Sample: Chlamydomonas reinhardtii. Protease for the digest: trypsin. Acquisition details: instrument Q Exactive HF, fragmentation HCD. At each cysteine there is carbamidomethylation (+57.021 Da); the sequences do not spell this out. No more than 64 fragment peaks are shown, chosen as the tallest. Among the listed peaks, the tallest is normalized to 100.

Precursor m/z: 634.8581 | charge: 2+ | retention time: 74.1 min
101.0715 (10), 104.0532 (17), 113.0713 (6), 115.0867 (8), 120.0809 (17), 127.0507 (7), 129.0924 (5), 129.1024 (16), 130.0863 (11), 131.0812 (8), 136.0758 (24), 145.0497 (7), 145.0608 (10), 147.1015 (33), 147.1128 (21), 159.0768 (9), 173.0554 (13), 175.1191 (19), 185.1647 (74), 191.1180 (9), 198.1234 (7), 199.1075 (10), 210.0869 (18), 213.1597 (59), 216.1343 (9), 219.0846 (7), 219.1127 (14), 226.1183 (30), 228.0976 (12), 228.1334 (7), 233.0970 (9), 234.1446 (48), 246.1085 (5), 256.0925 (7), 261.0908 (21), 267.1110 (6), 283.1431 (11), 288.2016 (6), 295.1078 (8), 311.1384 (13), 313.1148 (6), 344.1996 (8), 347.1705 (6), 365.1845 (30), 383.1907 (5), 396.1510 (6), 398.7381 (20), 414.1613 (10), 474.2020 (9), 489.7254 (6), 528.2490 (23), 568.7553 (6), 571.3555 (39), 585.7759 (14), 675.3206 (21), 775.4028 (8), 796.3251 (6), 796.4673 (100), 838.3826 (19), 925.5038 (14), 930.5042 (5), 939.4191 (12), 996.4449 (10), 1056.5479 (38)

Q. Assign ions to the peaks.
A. 175.1191: y1 +R | 571.3555: y5 | 796.4673: y7 +PQ | 398.7381: y7^2+ | 925.5038: y8 +E | 1056.5479: y9 +M | 213.1597: b2 +LV | 344.1996: b3 +M | 185.1647: a2 | 101.0715: immonium Q | 104.0532: immonium M

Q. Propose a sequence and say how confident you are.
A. LVMEPQPVTVR (high, 99%)

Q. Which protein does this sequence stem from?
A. Pherophorin domain-containing protein (CHLRE_17g705500v5, A0A2K3CP83), residues 584 to 594.

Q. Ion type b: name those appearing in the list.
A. b2 and b3.